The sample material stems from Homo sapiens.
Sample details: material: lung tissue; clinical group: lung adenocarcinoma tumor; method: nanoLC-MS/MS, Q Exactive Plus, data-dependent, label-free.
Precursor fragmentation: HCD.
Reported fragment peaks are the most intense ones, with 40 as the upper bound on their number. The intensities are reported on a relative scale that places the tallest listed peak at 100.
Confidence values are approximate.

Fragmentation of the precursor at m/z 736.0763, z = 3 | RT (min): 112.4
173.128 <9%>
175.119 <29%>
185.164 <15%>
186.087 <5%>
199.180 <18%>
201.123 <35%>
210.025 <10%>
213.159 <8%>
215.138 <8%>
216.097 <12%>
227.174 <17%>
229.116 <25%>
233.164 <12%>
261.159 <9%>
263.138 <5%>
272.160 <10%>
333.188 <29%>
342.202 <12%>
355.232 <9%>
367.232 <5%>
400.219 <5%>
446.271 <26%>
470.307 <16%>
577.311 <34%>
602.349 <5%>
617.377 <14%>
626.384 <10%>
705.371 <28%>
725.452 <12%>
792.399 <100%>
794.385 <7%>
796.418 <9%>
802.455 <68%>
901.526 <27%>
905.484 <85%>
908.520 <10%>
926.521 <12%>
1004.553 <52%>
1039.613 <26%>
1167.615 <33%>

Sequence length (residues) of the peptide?
Its length is 20 residues.

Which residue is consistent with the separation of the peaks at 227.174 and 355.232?
The two peaks differ by 128.058; this matches glutamine (Q), residue mass 128.059.

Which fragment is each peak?
175.119 → y1
333.188 → y3
446.271 → y4
577.311 → y5
705.371 → y6
792.399 → y7
905.484 → y8
1004.553 → y9
1167.615 → y10
227.174 → b2
355.232 → b3
626.384 → b6
725.452 → b7
926.521 → b9
1039.613 → b10
908.520 → b9-18
199.180 → a2
173.128 → internal IS-28
185.164 → internal LV-28
201.123 → internal IS
213.159 → internal LV
216.097 → internal QS
263.138 → internal YV
272.160 → internal SAL
400.219 → internal LQSA

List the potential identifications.
ILQSALVSNLYVISQMLSAR
Confidence in the match: 99%

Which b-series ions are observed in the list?
b2, b3, b6, b7, b9 and b10.

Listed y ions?
y1, y3, y4, y5, y6, y7, y8, y9 and y10.

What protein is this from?
Protein transport protein Sec61 subunit alpha isoform 1 (SEC61A1, P61619), residues 292 to 311.

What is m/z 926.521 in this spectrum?
The identity of the m/z 926.521 peak is b9: the first 9 residues (ILQSALVSN), charge 1+.